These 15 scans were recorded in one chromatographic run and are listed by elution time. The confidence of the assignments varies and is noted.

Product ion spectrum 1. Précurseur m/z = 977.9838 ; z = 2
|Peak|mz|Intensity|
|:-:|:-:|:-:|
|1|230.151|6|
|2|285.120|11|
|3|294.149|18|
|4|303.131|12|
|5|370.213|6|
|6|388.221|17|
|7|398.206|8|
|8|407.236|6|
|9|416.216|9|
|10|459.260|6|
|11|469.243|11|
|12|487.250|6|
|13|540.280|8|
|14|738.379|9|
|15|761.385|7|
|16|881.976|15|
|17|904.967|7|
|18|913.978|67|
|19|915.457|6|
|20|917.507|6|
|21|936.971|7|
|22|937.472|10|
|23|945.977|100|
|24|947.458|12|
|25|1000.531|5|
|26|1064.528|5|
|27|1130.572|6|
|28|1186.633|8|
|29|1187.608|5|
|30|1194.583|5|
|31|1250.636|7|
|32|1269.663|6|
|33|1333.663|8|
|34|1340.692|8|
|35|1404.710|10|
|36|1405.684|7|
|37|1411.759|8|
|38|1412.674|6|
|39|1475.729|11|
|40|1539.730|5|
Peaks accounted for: 294.149 = y2 | 407.236 = y3 | 761.385 = y6 | 1539.730 = y13 | 303.131 = b4 | 416.216 = b5 | 487.250 = b6 | 1194.583 = b12 | 230.151 = y2-CH4SO | 1130.572 = y9-NH3 | 1333.663 = y11-CH4SO | 1404.710 = y12-CH4SO | 285.120 = b4-H2O | 398.206 = b5-H2O | 469.243 = b6-H2O | 540.280 = b7-H2O | 388.221 = a5 | 459.260 = a6 | 945.977 = p-CH4SO 2+
First choice: SGTGIAAM(+31.99)SVMRPEQIM(+15.99)K
Conf.: 30%
Not ruled out: SGTGIAAMSVM(+31.99)RPEQIM(+15.99)K, probability 5%

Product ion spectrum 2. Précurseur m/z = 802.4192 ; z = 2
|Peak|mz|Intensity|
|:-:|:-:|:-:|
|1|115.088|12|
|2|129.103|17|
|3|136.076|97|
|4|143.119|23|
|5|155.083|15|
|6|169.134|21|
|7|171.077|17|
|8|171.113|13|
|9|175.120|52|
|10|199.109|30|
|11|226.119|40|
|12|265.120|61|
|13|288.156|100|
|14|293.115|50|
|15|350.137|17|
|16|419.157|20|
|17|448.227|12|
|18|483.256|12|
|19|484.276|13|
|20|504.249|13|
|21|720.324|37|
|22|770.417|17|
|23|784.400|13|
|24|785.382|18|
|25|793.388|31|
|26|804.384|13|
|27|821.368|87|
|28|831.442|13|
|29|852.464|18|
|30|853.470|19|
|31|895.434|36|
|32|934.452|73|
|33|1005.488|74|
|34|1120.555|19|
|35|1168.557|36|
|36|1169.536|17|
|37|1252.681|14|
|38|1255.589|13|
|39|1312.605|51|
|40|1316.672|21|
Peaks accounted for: 288.156 = y3 | 484.276 = y5 | 483.256 = b5 | 895.434 = b9 | 448.227 = b9 2+ | 1120.555 = b11 | 1316.672 = b13 | 226.119 = b3-NH3 | 831.442 = b9-CH4SO | 1252.681 = b13-CH4SO | 770.417 = p-CH4SO 2+
First choice: GGKPE(+14.02)PPAM(+15.99)PQPVPTA
Conf.: 20%
Not ruled out: GGK(+14.02)PEPPAM(+15.99)PQPVPTA, probability 15%

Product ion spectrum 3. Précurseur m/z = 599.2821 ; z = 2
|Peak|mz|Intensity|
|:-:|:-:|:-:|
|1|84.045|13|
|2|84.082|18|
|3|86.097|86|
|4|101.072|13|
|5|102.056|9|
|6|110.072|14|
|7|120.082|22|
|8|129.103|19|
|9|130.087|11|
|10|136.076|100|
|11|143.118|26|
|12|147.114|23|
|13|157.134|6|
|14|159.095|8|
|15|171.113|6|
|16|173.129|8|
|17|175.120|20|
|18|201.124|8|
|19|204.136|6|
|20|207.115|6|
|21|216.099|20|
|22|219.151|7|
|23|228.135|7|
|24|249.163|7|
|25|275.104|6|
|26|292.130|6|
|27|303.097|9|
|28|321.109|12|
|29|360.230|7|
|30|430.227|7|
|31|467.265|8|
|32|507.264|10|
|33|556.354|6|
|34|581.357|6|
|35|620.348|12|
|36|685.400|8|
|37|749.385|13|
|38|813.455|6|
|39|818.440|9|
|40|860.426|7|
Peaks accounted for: 147.114 = y1 | 360.230 = y3 | 507.264 = y4 | 620.348 = y5 | 749.385 = y6 | 321.109 = b2 | 129.103 = y1-H2O | 130.087 = y1-NH3 | 813.455 = y7-CH4SO | 860.426 = y7-NH3 | 430.227 = y7-H2O 2+ | 303.097 = b2-H2O | 292.130 = YQ internal | 84.045 = immonium E-H2O | 84.082 = immonium K-NH3 | 86.097 = immonium L/I | 101.072 = immonium Q | 102.056 = immonium E | 136.076 = immonium Y
First choice: (+27.99)-EYQELM(+15.99)NVK
Conf.: 80%
Not ruled out: none in contention

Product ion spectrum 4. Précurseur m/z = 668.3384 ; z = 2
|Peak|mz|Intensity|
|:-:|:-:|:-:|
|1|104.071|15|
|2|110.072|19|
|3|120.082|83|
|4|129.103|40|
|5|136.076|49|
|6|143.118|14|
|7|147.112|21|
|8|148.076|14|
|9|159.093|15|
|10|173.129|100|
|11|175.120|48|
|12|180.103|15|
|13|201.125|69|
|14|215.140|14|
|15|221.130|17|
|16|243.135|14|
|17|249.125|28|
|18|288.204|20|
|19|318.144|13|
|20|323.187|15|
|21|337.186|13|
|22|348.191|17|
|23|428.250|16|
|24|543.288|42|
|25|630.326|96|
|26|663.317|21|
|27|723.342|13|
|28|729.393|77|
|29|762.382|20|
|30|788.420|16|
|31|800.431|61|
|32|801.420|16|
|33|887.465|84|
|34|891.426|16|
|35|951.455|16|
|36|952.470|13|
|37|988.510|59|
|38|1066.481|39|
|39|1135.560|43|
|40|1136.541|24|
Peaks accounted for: 175.120 = y1 | 788.420 = y7 | 951.455 = y8 | 1066.481 = y9 | 129.103 = a2
First choice: GVIDM(+31.99)GNSLIER
Conf.: 40%
Not ruled out: none in contention

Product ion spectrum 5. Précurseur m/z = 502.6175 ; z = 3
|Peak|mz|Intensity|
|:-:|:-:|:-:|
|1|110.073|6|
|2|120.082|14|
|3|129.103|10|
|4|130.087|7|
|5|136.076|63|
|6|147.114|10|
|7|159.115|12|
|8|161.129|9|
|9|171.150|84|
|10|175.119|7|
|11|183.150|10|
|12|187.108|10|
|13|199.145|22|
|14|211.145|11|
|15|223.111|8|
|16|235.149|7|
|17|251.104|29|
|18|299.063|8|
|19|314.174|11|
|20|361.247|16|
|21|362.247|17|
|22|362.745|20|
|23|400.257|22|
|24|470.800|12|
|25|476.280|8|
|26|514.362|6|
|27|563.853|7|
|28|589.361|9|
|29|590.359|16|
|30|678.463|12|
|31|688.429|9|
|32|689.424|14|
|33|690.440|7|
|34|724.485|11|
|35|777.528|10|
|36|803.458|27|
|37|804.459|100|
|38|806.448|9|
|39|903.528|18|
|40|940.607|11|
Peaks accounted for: 147.114 = y1 | 678.463 = y5 | 777.528 = y6 | 470.800 = y7 2+ | 563.853 = y9 2+ | 129.103 = y1-H2O | 130.087 = y1-NH3 | 136.076 = immonium Y
First choice: ESYSVYVYK(+28.03)VLK
Conf.: 35%
Not ruled out: none in contention

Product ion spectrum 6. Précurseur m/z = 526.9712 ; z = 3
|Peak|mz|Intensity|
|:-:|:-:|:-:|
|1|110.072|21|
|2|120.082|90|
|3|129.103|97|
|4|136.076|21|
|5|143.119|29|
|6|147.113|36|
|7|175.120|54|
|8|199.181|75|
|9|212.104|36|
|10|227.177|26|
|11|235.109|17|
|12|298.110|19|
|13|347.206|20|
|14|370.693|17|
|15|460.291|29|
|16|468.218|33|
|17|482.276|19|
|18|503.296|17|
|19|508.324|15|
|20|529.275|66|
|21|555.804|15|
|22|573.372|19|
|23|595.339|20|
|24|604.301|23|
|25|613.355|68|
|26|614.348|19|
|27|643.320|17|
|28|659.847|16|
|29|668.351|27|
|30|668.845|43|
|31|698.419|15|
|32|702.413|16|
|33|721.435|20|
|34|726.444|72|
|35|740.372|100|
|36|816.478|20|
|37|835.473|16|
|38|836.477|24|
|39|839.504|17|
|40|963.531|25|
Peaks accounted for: 175.120 = y1 | 529.275 = y4 | 643.320 = y5 | 740.372 = y6 | 370.693 = y6 2+ | 613.355 = b5 | 726.444 = b6
First choice: ELK(+14.02)IDIIPNPQER
Conf.: 55%
Not ruled out: E(+14.02)LKIDIIPNPQER, probability 20%; ELKID(+14.02)IIPNPQER, probability 15%

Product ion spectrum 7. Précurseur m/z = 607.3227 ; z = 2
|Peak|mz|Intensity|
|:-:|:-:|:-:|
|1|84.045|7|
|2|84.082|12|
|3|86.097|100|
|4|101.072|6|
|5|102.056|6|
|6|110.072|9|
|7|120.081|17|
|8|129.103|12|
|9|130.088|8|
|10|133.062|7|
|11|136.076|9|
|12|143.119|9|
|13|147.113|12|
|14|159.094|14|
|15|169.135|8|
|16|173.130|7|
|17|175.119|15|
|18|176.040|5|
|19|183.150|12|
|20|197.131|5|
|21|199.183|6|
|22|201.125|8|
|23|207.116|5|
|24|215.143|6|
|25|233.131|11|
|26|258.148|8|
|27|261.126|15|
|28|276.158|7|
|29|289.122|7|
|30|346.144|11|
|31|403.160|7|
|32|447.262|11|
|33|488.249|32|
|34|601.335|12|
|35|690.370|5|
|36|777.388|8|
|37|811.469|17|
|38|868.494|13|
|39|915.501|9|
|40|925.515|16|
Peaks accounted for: 175.119 = y1 | 488.249 = y4 | 601.335 = y5 | 811.469 = y7 | 868.494 = y8 | 925.515 = y9 | 176.040 = b1 | 289.122 = b2 | 346.144 = b3 | 403.160 = b4 | 261.126 = a2 | 84.045 = immonium E-H2O | 86.097 = immonium L/I | 102.056 = immonium E
First choice: (+27.99)-M(+15.99)IGGPILPSER
Conf.: 90%
Not ruled out: none in contention
Formula: C52H88N14O17S; Share of listed intensity explained: 53%; Protein's organism: Homo sapiens

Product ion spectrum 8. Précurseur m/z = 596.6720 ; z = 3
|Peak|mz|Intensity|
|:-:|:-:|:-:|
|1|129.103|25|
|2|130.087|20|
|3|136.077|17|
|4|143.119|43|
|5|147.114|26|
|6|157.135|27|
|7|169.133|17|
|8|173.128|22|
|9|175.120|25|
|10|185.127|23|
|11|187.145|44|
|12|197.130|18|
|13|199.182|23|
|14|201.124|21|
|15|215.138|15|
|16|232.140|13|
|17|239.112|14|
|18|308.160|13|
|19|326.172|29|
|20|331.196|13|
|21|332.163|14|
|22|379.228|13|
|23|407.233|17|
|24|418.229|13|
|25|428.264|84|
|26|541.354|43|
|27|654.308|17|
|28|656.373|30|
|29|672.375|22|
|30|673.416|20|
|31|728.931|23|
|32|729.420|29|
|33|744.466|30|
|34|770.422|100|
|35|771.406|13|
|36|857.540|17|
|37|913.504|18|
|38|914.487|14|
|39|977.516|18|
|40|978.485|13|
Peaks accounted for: 147.114 = y1 | 331.196 = y3 | 418.229 = y4 | 673.416 = y6 | 744.466 = y7 | 857.540 = y8 | 672.375 = y12 2+ | 185.127 = b2 | 332.163 = b3 | 129.103 = y1-H2O | 130.087 = y1-NH3 | 157.135 = a2
First choice: LAM(+15.99)LEEDLLALK(+14.02)SPSK
Conf.: 85%
Not ruled out: none in contention
Formula: C79H138N18O26S; Share of listed intensity explained: 25%; Protein's organism: Homo sapiens

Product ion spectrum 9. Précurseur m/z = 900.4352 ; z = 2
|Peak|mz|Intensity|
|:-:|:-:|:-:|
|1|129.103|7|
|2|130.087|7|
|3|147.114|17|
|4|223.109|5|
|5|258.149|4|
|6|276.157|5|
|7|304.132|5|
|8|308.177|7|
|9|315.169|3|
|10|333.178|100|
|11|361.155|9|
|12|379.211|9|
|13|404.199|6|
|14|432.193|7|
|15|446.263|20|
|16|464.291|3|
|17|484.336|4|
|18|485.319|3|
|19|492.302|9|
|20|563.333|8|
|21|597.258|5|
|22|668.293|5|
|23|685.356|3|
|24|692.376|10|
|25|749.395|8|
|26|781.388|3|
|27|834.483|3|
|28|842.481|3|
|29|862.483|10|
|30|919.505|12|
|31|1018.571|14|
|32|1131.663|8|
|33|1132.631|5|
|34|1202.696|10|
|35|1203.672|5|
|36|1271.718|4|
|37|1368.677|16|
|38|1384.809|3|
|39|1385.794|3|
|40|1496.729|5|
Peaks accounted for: 147.114 = y1 | 685.356 = y5 | 1368.677 = y12 | 1496.729 = y14 | 304.132 = b2 | 361.155 = b3 | 432.193 = b4 | 130.087 = y1-NH3 | 129.103 = a1 | 404.199 = a4
First choice: K(+27.99)M(+15.99)GAPESGLAEYLFDK
Conf.: 40%
Not ruled out: none in contention

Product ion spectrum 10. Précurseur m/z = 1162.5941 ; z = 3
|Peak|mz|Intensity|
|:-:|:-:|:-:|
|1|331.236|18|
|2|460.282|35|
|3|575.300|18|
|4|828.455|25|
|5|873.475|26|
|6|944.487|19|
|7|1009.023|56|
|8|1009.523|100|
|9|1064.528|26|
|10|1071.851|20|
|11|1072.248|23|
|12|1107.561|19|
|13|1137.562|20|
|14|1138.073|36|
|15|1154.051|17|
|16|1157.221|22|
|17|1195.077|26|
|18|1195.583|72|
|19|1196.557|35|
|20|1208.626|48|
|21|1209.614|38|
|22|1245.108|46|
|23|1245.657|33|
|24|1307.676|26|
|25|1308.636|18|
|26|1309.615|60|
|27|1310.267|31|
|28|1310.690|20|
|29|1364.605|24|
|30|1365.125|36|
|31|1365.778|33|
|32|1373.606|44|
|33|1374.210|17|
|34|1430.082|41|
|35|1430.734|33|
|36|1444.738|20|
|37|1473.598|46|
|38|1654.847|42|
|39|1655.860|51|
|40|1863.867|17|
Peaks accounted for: 460.282 = y4 | 575.300 = y5 | 873.475 = y9 | 944.487 = y10 | 1107.561 = y11 | 1208.626 = y12 | 1307.676 = y13 | 1444.738 = y14 | 1654.847 = y16 | 1009.023 = y19 2+ | 1137.562 = y21 2+ | 1195.077 = y22 2+ | 1064.528 = y20-NH3 2+ | 1195.583 = b11-NH3 | 1009.523 = y19 2+ 13C | 1138.073 = y21 2+ 13C | 1655.860 = y16 13C
First choice: WSGPLSLQEVDEQPQHPLHVTYAGAAVDE(+14.02)LGK
Conf.: 20%
Not ruled out: WSGPLSLQEVDEQPQHPLHVTYAGAAVDELGK(+14.02), probability 15%; WSGPLSLQEVDEQPQHPLHVTYAGAAVD(+14.02)ELGK, probability 5%

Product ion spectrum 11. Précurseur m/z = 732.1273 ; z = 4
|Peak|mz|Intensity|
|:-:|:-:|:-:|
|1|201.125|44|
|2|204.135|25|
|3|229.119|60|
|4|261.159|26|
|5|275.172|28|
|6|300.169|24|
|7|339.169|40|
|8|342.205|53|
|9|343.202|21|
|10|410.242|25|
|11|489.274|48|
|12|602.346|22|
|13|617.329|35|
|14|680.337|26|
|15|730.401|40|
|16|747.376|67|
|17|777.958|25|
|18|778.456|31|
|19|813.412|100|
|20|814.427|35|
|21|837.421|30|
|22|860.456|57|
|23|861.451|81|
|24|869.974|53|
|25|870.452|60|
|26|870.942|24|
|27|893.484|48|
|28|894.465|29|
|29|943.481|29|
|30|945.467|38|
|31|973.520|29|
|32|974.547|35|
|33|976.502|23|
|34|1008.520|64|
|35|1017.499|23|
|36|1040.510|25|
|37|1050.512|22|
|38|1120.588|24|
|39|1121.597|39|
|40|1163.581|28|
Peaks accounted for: 204.135 = y2 | 275.172 = y3 | 617.329 = y6 | 730.401 = y7 | 893.484 = y8 | 1040.510 = y9 | 201.125 = b2 | 813.412 = b15 2+ | 943.481 = b17 2+ | 1050.512 = b10-NH3 | 861.451 = b16-NH3 2+
First choice: VTNVK(+14.02)DGTTHQTSLELFM(+15.99)YLNEVAGK
Conf.: 20%
Not ruled out: VTNVKDGTTHQTSLE(+14.02)LFM(+15.99)YLNEVAGK, probability 10%; VTNVKD(+14.02)GTTHQTSLELFM(+15.99)YLNEVAGK, probability 5%

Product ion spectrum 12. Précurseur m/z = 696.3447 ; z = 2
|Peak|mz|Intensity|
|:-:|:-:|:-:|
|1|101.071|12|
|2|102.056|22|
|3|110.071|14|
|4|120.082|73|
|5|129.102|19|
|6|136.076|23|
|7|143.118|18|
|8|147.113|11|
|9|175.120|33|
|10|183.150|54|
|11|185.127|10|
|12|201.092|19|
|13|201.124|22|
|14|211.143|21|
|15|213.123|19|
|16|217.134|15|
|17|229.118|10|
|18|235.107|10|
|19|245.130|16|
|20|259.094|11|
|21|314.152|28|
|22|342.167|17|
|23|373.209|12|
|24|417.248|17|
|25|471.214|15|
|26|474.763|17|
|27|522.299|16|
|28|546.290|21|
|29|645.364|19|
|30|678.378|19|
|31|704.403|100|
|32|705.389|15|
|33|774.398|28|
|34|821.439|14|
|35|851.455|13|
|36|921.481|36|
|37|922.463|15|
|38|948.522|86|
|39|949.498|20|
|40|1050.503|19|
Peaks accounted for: 175.120 = y1 | 417.248 = y3 | 546.290 = y4 | 645.364 = y5 | 774.398 = y6 | 921.481 = y7 | 1050.503 = y8 | 213.123 = b2 | 342.167 = b3 | 471.214 = b4 | 185.127 = a2 | 102.056 = immonium E | 120.082 = immonium F
First choice: (+27.99)-IAEEFEVELER
Conf.: 90%
Not ruled out: none in contention
Formula: C61H94N14O23; Share of listed intensity explained: 34%; Protein's organism: Homo sapiens

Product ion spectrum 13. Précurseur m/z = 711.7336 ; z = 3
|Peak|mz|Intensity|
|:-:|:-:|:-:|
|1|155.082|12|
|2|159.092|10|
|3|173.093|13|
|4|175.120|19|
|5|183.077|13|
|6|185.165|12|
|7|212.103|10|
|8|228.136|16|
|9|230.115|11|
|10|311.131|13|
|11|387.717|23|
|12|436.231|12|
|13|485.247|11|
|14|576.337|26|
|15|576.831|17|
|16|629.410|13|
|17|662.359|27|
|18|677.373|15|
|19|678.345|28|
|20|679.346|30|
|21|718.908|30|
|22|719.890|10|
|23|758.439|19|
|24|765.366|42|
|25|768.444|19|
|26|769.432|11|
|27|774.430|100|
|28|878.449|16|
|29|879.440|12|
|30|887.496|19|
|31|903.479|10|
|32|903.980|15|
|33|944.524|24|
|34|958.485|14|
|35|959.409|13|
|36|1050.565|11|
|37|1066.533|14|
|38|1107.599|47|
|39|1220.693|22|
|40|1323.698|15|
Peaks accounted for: 175.120 = y1 | 576.337 = y10 2+ | 1323.698 = y12 | 662.359 = y12 2+ | 718.908 = y13 2+ | 768.444 = y14 2+ | 228.136 = b2 | 485.247 = b5 | 944.524 = y18-H2O 2+
First choice: LNAGEIVIGDGGFVFALEK(+28.03)R
Conf.: 35%
Not ruled out: none in contention

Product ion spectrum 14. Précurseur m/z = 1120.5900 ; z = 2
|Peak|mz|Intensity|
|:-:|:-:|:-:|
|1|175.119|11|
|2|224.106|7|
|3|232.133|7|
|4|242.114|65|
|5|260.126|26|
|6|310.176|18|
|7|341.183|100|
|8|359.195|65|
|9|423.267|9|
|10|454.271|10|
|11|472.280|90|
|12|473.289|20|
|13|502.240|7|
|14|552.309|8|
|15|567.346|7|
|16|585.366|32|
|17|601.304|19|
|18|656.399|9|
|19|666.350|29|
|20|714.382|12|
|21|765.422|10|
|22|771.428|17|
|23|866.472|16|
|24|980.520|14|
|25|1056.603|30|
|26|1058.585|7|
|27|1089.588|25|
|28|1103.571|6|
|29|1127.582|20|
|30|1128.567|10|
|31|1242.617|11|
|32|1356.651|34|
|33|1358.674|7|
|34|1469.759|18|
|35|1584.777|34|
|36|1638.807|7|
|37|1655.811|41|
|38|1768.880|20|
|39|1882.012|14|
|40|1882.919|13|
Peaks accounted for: 310.176 = y2 | 423.267 = y3 | 552.309 = y4 | 666.350 = y5 | 765.422 = y6 | 866.472 = y7 | 980.520 = y8 | 1127.582 = y9 | 1242.617 = y10 | 1356.651 = y11 | 1469.759 = y12 | 1584.777 = y13 | 1655.811 = y14 | 1768.880 = y15 | 260.126 = b2 | 359.195 = b3 | 472.280 = b4 | 585.366 = b5 | 656.399 = b6 | 771.428 = b7 | 1638.807 = y14-NH3 | 242.114 = b2-H2O | 341.183 = b3-H2O | 454.271 = b4-H2O | 567.346 = b5-H2O | 232.133 = a2
First choice: (+57.02)-TTVLLADINDFNTVNEIYK
Conf.: 70%
Not ruled out: none in contention

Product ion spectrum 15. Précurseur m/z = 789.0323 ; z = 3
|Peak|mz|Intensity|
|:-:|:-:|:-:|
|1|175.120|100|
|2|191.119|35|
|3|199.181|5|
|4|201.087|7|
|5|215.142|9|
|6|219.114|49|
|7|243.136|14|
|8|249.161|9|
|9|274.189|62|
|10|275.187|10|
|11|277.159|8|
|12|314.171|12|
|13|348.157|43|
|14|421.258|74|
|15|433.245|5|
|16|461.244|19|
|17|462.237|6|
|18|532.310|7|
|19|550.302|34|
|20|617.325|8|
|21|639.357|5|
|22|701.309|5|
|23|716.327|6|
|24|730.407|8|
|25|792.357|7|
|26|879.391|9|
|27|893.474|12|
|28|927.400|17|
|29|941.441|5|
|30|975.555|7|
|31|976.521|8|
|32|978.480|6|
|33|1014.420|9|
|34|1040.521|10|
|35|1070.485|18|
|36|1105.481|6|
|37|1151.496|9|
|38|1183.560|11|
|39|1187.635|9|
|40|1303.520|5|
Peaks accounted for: 175.120 = y1 | 274.189 = y2 | 421.258 = y3 | 550.302 = y4 | 927.400 = y7 | 1014.420 = y8 | 1151.496 = y9 | 716.327 = y17 3+ | 219.114 = b2 | 348.157 = b3 | 461.244 = b4 | 191.119 = a2 | 433.245 = a4 | 201.087 = AE internal | 215.142 = EL-CO internal | 243.136 = EL internal | 314.171 = AEL internal
First choice: FAELVYTGFWHSPEC(+47.98)EFVR
Conf.: 90%
Not ruled out: none in contention
Formula: C110H149N25O32S; Share of listed intensity explained: 73%; Protein's organism: Homo sapiens

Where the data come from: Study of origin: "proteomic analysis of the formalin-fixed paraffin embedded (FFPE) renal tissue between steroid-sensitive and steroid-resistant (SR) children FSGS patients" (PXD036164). The sample is from Homo sapiens. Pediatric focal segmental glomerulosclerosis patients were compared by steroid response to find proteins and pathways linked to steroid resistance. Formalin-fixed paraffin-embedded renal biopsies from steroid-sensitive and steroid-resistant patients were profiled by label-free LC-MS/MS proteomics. Recorded for this sample: material: kidney biopsy, formalin-fixed paraffin-embedded; clinical group: focal segmental glomerulosclerosis (children). Digestion: trypsin. Fragmentation: HCD; instrument: Q Exactive HF.